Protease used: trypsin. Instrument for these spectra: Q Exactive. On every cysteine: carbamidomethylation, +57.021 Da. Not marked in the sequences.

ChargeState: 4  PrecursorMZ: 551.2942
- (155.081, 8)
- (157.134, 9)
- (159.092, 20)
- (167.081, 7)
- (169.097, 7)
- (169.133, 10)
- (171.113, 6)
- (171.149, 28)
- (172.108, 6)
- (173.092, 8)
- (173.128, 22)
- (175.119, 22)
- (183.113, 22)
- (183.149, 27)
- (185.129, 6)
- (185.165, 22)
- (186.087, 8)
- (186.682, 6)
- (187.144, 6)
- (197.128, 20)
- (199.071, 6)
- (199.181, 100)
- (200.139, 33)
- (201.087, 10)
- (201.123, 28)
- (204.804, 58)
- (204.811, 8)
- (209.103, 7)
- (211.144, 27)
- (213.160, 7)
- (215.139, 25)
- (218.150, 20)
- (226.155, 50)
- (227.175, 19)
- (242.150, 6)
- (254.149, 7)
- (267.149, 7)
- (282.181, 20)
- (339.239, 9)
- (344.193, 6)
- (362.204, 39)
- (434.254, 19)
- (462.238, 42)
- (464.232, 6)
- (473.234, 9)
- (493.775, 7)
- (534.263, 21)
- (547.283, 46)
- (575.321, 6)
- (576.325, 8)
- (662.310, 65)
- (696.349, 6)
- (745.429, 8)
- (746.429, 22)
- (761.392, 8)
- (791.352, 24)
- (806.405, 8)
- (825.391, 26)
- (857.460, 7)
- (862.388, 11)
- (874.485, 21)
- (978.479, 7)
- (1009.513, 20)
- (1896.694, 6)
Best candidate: LPKPADLHNLLQAEDGQGSAK
Match probability: 90%
Mods: none
Formula: C95H156N28O32
Theoretical neutral mass: 2201.1440 Da
Mass error: +1.7 ppm
Bond coverage: 9 of 20
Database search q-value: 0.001
Observed mass: 2201.148 Da
Residues whose order the peaks leave open: L1-P2, P4-N9, L10-Q12, G16-Q17, G18-S19, A20-K21
Matched peaks: y4-NH3++ = 173.092, a2 = 183.149, y2-H2O = 200.139, y2-NH3 = 201.123, b2 = 211.144, y2 = 218.150, b3 = 339.239, y4-H2O = 344.193, y4 = 362.204, y5-NH3 = 473.234, b9++ = 493.775, int. PADLH = 534.263, y6 = 547.283, y7 = 662.310, y8 = 791.352, y9 = 862.388